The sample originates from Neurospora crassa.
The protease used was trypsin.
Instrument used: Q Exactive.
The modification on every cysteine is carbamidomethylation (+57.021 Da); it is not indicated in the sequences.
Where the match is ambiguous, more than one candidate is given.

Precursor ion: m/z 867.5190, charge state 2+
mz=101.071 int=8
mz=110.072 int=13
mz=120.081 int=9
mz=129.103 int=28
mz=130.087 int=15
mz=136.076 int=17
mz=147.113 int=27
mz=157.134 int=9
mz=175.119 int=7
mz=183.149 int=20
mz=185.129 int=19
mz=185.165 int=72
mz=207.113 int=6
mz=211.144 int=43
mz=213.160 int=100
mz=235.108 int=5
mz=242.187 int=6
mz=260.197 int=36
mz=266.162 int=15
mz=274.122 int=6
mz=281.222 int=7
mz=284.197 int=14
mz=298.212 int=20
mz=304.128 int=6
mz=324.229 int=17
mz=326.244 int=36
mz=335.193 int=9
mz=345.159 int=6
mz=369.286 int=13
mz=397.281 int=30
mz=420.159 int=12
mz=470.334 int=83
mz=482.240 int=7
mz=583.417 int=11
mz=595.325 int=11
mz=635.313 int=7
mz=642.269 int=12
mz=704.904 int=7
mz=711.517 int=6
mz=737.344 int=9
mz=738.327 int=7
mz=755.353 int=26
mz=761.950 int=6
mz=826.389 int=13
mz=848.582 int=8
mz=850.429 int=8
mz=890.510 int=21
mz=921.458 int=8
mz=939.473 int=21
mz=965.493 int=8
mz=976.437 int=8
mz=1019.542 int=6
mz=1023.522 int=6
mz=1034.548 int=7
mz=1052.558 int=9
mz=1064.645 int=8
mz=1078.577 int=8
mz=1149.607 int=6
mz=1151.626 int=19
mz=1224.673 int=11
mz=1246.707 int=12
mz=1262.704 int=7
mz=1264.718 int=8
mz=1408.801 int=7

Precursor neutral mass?
Applying (m/z − 1.00728) × 2 yields 1733.023 Da.

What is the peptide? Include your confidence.
LVIALCSEHKIPLIK
Confidence in the match: confident, 99%
Lower-ranked matches: -

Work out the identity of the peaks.
* 213.160 = b2
* 470.334 = y4
* 185.165 = a2
* 211.144 = internal-IP
* 260.197 = y2
* 326.244 = b3
* 397.281 = b4
* 129.103 = y1-H2O
* 147.113 = y1
* 298.212 = internal-IAL
* 183.149 = internal-IP-CO
* 1151.626 = b10
* 185.129 = internal-IA
* 324.229 = internal-IPL
* 130.087 = y1-NH3
* 266.162 = internal-HK
* 284.197 = internal-VIA
* 110.072 = immonium H
* 369.286 = a4
* 1246.707 = b11-H2O
* 1224.673 = y10
* 583.417 = y5
* 157.134 = internal-IA-CO
* 1264.718 = b11
* 1064.645 = y9
* 704.904 = y12++
* 482.240 = internal-SEHK
* 1408.801 = y12
* 242.187 = y2-H2O
* 274.122 = internal-LC
* 711.517 = y6
* 1023.522 = b9
* 345.159 = internal-ALC

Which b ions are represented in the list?
b2, b3, b4, b9, b10 and b11.

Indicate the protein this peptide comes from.
40S ribosomal protein S12 (NCU06432, Q7RV74), residues 79 to 93.